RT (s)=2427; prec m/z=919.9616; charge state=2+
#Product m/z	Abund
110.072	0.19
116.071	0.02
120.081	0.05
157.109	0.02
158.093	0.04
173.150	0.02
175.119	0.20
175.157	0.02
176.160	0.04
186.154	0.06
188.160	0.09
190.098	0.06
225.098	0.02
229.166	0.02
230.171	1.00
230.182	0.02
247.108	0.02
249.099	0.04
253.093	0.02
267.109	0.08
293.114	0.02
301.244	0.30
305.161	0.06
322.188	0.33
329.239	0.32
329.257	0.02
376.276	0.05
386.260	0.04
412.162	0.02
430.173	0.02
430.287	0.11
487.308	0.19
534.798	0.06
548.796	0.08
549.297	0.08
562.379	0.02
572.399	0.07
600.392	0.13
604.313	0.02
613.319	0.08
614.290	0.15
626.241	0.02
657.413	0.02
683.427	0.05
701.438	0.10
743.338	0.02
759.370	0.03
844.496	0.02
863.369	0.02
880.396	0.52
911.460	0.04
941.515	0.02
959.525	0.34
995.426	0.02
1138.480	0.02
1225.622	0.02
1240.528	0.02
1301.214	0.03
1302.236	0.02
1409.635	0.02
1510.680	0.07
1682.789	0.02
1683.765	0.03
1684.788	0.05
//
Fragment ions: 175.12 y1, 322.19 y2, 614.29 y4, 743.34 y5, 880.40 y6, 995.43 y7, 1138.48 y8, 1409.64 y11, 1510.68 y12, 329.24 b1, 430.29 b2, 487.31 b3, 600.39 b4, 701.44 b5, 844.50 b6, 959.53 b7, 548.80 b8(2+), 1225.62 b9, 613.32 b9(2+), 759.37 b11(2+), 157.11 y1-H2O, 158.09 y1-NH3, 305.16 y2-NH3, 863.37 y6-NH3, 683.43 b5-H2O, 941.52 b7-H2O, 604.31 b9-H2O(2+), 301.24 a1, 572.40 a4, 225.10 int(DH-CO), 249.10 int(HE-H2O), 253.09 int(DH), 267.11 int(HE), 293.11 int(EY), 412.16 int(HEY-H2O), 430.17 int(HEY), 110.07 immonium H, 120.08 immonium F, 230.17 whole tag, 549.30 b8(2+)+i
Best candidate: [TMT6plex]-VTGLTE[Methyl]DHEYEFR, probability 0.90
PTMs: a TMT 6/10/11-plex tag on the N-terminus and methylation on E6
Calculated mass: 1837.9049 Da
Error: +2.0 ppm
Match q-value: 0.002
Taxon: Mus musculus
Order not shown by the fragments: Y10-E11

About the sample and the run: The sample comes from Mus musculus. Conditions of this sample: strain: C57BL/6 background; material: tibialis anterior muscle; health: mixed: healthy and Duchenne muscular dystrophy models; time: 16 weeks of age; multiplexed genotypes: wild type, mdx, mdx52 (3 mice each); fraction: IEF fraction 63. Proteolysis: trypsin. Run on Q Exactive, fragmented with HCD.